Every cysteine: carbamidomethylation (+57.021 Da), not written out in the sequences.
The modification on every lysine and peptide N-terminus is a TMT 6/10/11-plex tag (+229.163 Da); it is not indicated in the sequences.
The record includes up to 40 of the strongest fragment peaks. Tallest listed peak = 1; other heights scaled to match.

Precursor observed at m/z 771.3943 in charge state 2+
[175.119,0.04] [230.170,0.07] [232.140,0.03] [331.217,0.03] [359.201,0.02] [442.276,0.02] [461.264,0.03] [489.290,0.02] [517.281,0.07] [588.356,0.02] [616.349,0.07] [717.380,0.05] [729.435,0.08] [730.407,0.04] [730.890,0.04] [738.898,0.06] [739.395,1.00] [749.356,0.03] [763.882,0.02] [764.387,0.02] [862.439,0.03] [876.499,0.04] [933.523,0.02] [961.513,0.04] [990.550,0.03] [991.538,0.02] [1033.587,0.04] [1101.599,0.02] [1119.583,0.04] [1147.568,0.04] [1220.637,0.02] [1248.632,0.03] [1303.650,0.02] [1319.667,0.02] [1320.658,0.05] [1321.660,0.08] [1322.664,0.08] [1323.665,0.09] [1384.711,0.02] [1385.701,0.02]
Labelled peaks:
y1: 175.119
whole tag: 230.170
b1: 331.217
y3-64: 359.201
a3: 489.290
b3: 517.281
a4: 588.356
b4: 616.349
b5: 729.435
p-64^2: 739.395
y7-64: 749.356
y8-64: 862.439
b6: 876.499
b7: 933.523
y9-64: 961.513
b8: 990.550
b9: 1119.583
y11-64: 1147.568
b10: 1220.637
Candidates: {"TGEVIFGGETM(+15.99)R": "very strong, 99%"}
Modified residues: oxidation on M11
Molecular formula: C63[13C]4H109N16[15N]O22S
Matched intensity: 68%
Backbone bonds with an ion: 10 of 11
Protein: Photosystem II CP43 reaction center protein (psbC, P56778)
Species: Arabidopsis thaliana
Measured neutral mass: 1540.774 Da
Residues the ladder does not order: G2-E3

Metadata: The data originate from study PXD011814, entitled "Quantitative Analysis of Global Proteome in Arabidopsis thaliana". In terms of species, the sample is from Arabidopsis thaliana. The sample: material: seedling. The protease used was trypsin. Fragmentation was carried out by HCD, with Q Exactive as the instrument.